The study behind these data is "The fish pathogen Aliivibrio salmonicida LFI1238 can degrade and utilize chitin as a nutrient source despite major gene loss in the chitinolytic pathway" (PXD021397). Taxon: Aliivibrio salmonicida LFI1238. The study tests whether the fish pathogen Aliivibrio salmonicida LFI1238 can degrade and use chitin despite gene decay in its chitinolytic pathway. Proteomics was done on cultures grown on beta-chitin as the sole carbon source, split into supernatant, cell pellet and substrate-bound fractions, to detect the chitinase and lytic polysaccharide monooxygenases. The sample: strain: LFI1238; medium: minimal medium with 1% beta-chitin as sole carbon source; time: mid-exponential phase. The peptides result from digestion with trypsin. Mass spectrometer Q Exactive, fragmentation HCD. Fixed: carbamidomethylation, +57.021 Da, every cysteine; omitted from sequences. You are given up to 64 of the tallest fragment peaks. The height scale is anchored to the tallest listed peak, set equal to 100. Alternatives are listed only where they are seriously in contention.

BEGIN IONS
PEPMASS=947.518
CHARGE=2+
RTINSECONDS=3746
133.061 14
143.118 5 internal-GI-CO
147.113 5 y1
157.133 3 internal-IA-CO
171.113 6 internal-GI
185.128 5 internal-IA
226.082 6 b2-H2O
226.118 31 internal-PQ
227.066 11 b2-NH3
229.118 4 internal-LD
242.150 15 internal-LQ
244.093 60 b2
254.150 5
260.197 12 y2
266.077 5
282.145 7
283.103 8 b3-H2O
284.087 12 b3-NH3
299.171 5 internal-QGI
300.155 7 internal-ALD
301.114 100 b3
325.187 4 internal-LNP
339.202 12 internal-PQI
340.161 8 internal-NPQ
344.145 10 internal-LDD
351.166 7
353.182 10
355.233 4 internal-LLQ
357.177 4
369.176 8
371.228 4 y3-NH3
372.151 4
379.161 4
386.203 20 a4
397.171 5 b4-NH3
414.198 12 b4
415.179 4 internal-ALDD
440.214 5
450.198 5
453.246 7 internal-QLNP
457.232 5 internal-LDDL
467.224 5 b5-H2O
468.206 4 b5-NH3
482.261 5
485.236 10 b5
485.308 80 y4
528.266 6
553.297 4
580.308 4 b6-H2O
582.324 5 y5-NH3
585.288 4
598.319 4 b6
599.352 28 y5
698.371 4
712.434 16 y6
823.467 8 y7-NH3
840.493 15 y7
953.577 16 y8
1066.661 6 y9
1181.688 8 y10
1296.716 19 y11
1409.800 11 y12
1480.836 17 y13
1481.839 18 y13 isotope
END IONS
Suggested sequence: DQGIALDDLLQLNPQIK - 99%
Elemental formula: C83H140N22O28
Theoretical neutral mass: 1893.0207 Da
Cleavages seen: 14 of 16
Protein's organism: Aliivibrio salmonicida
Order not shown by the fragments: D1-Q2, P14-Q15